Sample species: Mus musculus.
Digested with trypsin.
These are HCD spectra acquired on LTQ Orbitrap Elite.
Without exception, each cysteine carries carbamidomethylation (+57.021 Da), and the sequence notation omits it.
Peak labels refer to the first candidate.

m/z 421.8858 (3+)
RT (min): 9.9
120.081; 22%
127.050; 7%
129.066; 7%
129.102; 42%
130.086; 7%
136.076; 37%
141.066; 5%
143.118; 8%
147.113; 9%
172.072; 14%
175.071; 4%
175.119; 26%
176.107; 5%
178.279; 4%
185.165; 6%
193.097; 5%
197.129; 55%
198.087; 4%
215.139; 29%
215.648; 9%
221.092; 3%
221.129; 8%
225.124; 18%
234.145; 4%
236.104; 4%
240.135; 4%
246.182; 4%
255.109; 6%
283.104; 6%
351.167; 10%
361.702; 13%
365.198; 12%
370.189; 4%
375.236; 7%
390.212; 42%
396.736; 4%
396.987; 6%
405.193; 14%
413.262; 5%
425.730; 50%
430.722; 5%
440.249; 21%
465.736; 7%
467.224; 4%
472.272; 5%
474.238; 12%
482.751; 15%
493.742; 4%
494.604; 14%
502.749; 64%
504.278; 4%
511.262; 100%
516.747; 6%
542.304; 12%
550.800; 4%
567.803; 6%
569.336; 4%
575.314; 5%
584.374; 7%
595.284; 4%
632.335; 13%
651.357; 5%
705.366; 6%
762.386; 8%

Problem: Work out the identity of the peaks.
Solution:
129.07	internal-AG
136.08	imm(Y)
172.07	internal-GN
175.12	y1
193.10	internal-GY-CO
215.14	a2
215.65	y3++
221.09	internal-GY
225.12	b2-H2O
361.70	y5++
390.21	y6++
413.26	y3-NH3
425.73	y7++
467.22	b5-H2O
474.24	y8-NH3++
482.75	y8++
502.75	y9-NH3++
511.26	y9++
542.30	y4-NH3
567.80	y10++
705.37	y5-NH3
762.39	y6-NH3

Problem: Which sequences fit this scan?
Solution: ELGNAGYEVRR
Confidence in the match: almost certain, 99%

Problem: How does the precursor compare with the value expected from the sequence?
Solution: A theoretical m/z of 421.8862 puts the error at -0.9 ppm.

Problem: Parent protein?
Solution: Testis-specific H1 histone (H1-7, Q8CJI4), residues 64 to 74.